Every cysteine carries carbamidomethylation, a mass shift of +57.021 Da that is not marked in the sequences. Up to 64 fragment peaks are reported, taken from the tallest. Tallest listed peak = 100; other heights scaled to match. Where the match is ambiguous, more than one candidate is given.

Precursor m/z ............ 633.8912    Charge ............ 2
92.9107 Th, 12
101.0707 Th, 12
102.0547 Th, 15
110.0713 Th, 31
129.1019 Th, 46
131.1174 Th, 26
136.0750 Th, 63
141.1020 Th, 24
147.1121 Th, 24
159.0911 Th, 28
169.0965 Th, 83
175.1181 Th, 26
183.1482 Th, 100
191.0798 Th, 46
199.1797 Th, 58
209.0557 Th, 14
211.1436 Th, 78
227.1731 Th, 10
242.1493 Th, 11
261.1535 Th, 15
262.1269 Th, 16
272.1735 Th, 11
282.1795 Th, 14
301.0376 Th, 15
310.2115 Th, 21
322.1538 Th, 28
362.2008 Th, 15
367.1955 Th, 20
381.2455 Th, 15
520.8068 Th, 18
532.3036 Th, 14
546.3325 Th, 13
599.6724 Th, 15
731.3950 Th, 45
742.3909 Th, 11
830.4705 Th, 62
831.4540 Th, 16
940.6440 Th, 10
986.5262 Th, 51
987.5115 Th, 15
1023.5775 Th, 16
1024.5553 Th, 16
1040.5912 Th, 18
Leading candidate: LLPLVAQGLTNK
Match probability: 99%
Next best: none found
Mods: none; Theoretical neutral mass: 1265.7707 Da; Precursor mass error: -2.3 ppm; Cleavages seen: 7 of 11; Protein: Transcriptional regulatory protein DevR (DosR) (devR, A0A0K2G7M3); Protein's organism: Nitrospira moscoviensis; Order not fixed by the main ion series: P3-L4, A6-Q7, G8-L9
Fragment assignments: 830.4705 y8 | 199.1797 a2 | 129.1019 y1-H2O | 731.3950 y7 | 147.1121 y1 | 310.2115 int PLV | 1040.5912 y10 | 520.8068 y10++ | 1023.5775 y10-NH3 | 261.1535 y2 | 381.2455 int PLVA | 362.2008 y3 | 532.3036 y5 | 101.0707 immonium Q | 227.1731 b2

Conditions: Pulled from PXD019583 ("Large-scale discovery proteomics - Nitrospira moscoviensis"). Biological source: Nitrospira moscoviensis. Conditions of this sample: run type: fraction series; strain: M-1; genome: NZ_CP011801.1; material: cells; medium: NOB mineral salts medium with nitrite; setting: membrane bioreactor, steady state; extract: soluble protein fraction, high pH reversed-phase fractionated; fraction: high pH fraction 8. Proteins were subjected to digestion with trypsin. Instrument of acquisition: Q Exactive.